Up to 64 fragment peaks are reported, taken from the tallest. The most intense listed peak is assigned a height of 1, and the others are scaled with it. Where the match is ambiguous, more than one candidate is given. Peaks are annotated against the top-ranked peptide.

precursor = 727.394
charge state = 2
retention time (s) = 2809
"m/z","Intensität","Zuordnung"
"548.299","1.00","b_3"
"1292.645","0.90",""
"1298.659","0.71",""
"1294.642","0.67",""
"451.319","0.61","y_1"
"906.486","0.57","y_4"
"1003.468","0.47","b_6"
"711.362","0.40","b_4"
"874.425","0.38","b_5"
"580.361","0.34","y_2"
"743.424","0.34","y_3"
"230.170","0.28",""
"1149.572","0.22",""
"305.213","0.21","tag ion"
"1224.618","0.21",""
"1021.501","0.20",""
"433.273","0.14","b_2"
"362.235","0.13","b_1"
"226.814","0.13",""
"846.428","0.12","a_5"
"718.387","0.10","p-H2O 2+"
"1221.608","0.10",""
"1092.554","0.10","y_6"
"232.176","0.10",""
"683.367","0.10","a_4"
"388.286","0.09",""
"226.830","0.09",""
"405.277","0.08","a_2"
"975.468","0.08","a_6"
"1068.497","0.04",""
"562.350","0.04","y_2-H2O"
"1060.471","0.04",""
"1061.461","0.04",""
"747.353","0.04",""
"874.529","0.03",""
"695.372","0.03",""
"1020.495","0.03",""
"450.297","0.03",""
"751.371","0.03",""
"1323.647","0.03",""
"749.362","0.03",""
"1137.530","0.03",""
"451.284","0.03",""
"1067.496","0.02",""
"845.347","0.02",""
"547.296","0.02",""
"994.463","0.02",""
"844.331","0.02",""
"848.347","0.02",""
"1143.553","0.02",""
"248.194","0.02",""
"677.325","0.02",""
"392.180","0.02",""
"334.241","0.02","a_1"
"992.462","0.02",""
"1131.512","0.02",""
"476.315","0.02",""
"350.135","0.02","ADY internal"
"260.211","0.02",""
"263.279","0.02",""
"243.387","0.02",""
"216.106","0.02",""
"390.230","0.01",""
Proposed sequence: (tmtpro)-GADYYEK(tmtpro) (confidence 99%)
Modifications: a TMTpro tag on the N-terminus and a TMTpro tag on K7
Elemental formula: C54[13C]14H102N10[15N]4O20
Bonds covered: 6 of 6
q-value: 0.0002
Protein: Adventurous gliding motility protein U (B9G79_14345, A0A1Z3NB59)
Position in protein: 221-227
Protein's organism: Bdellovibrio bacteriovorus
Residues the ladder does not order: none

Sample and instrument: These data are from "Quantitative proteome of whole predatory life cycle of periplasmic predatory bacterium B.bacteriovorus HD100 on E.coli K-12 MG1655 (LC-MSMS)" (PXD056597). Organism: Bdellovibrio bacteriovorus HD100. The sample: strain: HD100 and K-12 MG1655; material: cell pellet; genotype: wild type; medium: Ca/HEPES buffer. Protein digestion was performed with trypsin. MS/MS acquired on Orbitrap Fusion Lumos.